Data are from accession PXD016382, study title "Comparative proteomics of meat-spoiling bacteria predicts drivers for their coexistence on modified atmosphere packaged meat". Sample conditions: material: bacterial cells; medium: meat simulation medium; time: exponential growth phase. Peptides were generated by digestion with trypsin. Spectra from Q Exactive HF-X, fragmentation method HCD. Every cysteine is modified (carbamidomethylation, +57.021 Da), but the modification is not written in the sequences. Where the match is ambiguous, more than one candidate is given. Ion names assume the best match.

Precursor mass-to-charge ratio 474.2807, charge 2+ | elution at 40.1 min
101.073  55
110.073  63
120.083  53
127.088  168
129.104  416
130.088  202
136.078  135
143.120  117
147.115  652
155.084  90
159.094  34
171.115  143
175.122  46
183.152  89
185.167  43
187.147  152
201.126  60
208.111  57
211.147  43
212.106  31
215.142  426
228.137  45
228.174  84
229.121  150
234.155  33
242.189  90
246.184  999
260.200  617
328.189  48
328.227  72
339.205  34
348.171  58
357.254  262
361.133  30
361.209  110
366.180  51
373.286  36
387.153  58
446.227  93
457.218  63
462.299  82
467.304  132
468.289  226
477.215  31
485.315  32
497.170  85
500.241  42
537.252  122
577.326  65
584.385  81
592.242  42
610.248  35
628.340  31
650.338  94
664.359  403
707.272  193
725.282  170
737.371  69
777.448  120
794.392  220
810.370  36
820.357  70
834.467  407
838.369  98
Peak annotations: 147.115 (y1+), 260.200 (y2+), 129.104 (y1-H2O+), 834.467 (y8+), 664.359 (y6+), 130.088 (y1-NH3+), 171.115 (b2+), 777.448 (y7+), 143.120 (a2+), 242.189 (y2-H2O+), 462.299 (y4+), 577.326 (y5+)
First choice: LGISDTTIK, confident
Monoisotopic mass: 946.5335 Da; Precursor error: +14.1 ppm; Cleavages seen: 7 of 8; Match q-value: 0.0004
Probable co-eluting peptide: EVHEDDLVQPLK, 3+, precursor 474.59. Ions: 229.121 (b2+), 357.254 (y3+), 366.180 (b3+), 485.315 (y4+), 584.385 (y5+), 725.282 (b6+), 838.369 (b7+)